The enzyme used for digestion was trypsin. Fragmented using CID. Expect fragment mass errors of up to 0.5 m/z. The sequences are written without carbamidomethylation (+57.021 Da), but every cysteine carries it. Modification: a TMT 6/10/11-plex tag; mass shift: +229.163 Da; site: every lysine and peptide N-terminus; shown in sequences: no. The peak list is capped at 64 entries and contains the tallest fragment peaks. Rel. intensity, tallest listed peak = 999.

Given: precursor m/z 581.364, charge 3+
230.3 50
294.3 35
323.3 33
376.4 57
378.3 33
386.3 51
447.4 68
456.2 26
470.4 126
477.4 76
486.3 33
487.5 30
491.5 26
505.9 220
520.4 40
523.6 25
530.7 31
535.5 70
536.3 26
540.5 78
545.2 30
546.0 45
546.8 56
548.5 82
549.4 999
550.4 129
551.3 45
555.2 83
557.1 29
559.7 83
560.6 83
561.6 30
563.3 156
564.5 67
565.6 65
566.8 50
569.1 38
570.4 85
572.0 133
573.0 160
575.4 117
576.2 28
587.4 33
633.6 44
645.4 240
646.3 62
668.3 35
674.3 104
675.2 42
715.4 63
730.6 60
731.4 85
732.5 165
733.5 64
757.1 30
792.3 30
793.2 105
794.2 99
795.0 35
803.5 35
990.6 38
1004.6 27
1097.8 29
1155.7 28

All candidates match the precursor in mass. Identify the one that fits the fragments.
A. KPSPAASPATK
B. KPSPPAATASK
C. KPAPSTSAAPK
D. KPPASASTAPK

Option A, KPSPAASPATK.

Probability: 99%
Identified fragments:
- y1, 376.4
- y2, 477.4
- y3, 548.5
- y4, 645.4
- y5, 732.5
- y6, 803.5
- y8^2, 486.3
- y10, 1155.7
- b1, 587.4
- b5^2, 470.4
- b6^2, 505.9
- b7, 1097.8
- b7^2, 549.4
- b9^2, 633.6
- a1, 559.7
- p-18^3, 575.4
- y4 M+1, 646.3
- y5 M+1, 733.5